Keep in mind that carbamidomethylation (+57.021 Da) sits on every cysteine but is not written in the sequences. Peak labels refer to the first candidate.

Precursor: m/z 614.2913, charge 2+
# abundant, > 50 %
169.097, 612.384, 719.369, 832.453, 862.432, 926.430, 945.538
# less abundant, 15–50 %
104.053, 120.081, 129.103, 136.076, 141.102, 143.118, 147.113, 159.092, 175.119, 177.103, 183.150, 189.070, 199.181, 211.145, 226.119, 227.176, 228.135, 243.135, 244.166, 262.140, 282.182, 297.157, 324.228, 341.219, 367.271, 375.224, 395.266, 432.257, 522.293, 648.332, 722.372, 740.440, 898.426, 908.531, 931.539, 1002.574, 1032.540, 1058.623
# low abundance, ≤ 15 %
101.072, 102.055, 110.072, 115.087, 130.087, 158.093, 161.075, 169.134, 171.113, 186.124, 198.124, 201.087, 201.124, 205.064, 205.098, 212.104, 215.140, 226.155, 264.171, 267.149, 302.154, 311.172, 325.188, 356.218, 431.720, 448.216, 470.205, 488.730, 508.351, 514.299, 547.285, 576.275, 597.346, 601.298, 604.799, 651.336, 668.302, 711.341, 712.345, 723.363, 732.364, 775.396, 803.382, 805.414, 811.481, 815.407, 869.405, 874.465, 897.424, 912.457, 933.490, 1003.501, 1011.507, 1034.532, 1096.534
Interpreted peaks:
147.113 y1
262.140 y2
375.224 y3
522.293 y4
651.336 y5
722.372 y6
869.405 y7
926.430 y8
1096.534 y10
189.070 b2
302.154 b3
129.103 y1-H2O
130.087 y1-NH3
805.414 y7-CH4SO
862.432 y8-CH4SO
1032.540 y10-CH4SO
161.075 a2
102.055 Imm-E
104.053 Imm-M
120.081 Imm-F
ID: MGIGM[Oxidation]AEFLDK - confident
PTMs: oxidation on M5; Formula: C53H86N12O17S2; Theoretical neutral mass: 1226.5675 Da; Precursor error: +0.4 ppm; Bond coverage: 10 of 10; Residues the ladder does not order: none
Probable second peptide in the scan: APILIATDVASR, charge 2, m/z 613.86; its peaks: b2 169.097, y1 175.119, b3 282.182, b4 395.266, y4 432.257, b5 508.351, y5 547.285, y6 648.332, y7 719.369, y8 832.453, y9 945.538, y10 1058.623

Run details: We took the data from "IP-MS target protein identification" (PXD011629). Experimental condition: material: SDS-PAGE gel band of immunoprecipitate; treatment: immunoprecipitation with monoclonal antibody; extract: antibody pull-down, in-gel digest. Peptides were produced with trypsin as the protease. For these spectra the fragmentation method was HCD.